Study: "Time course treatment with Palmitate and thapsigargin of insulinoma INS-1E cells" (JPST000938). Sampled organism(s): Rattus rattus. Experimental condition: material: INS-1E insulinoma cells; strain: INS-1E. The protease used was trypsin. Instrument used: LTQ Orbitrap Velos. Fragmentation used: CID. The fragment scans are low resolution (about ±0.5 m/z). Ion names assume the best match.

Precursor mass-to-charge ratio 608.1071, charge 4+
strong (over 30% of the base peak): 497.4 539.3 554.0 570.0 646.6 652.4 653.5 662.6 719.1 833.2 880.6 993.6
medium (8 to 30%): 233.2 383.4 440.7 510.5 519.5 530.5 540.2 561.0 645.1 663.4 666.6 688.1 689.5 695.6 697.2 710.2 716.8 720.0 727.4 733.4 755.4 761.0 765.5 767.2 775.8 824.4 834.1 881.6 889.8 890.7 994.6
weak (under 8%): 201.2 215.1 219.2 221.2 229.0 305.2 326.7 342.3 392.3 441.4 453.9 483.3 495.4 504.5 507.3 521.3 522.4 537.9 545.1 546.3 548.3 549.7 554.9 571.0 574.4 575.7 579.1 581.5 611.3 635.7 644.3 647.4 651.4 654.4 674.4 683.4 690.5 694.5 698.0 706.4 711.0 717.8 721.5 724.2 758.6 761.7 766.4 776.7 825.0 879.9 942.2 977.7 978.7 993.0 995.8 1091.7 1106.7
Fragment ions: y2-H2O at 215.1 | y2 at 233.2 | b4²⁺ at 383.4 | b1 at 392.3 | b6²⁺ at 497.4 | y7²⁺ at 519.5 | b2-H2O at 521.3 | b2 at 539.3 | b2 iso1 at 540.2 | y5 at 548.3 | b7²⁺ at 554.0 | y8-H2O²⁺ at 561.0 | y8²⁺ at 570.0 | b9²⁺ at 646.6 | b3 at 652.4 | y10²⁺ at 662.6 | b10-H2O²⁺ at 688.1 | b10²⁺ at 697.2 | y11-H2O²⁺ at 710.2 | y11²⁺ at 719.1 | b4 at 765.5 | b4 iso1 at 766.4 | y12²⁺ at 775.8 | y13²⁺ at 833.2 | b5 at 880.6 | b5 iso1 at 881.6 | y14²⁺ at 889.8 | b6 at 993.6 | b6 iso1 at 994.6 | b7 at 1106.7
ID: (itraq8)-SFLLDLLNATGK(itraq8)DSLTL (high)
Formula: C96[13C]14H185N25[15N]2O33
Termini: one end was not made by the enzyme
Order not shown by the fragments: N8-A9, G11-K12, D13-L15, T16-L17